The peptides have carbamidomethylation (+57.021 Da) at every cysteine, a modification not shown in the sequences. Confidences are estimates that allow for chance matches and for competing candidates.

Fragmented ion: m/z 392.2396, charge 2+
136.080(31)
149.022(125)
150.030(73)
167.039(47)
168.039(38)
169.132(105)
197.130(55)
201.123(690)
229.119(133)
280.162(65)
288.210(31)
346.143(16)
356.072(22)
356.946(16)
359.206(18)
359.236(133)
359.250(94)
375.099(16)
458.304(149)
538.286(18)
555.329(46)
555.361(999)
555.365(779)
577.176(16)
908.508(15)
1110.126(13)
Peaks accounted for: 359.236 y3, 458.304 y4, 555.361 y5, 229.119 b2, 201.123 a2, 169.132 internal PV-CO, 197.130 internal PV
Proposed peptide: DLPVALR [probable]
Molecular formula: C35H62N10O10; Monoisotopic mass: 782.4650 Da; Intensity explained: 60%; Bond coverage: 3 of 6; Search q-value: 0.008; Source protein: Angiotensin-converting enzyme (ACE, Q9GLN7); Protein positions: 999-1005; Stretches of unproven order: D1-L2, A5-R7

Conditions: The study covers Pan troglodytes and Pongo pygmaeus. Sample conditions: material: sperm cells. Enzyme: trypsin. Data were collected on Orbitrap Fusion.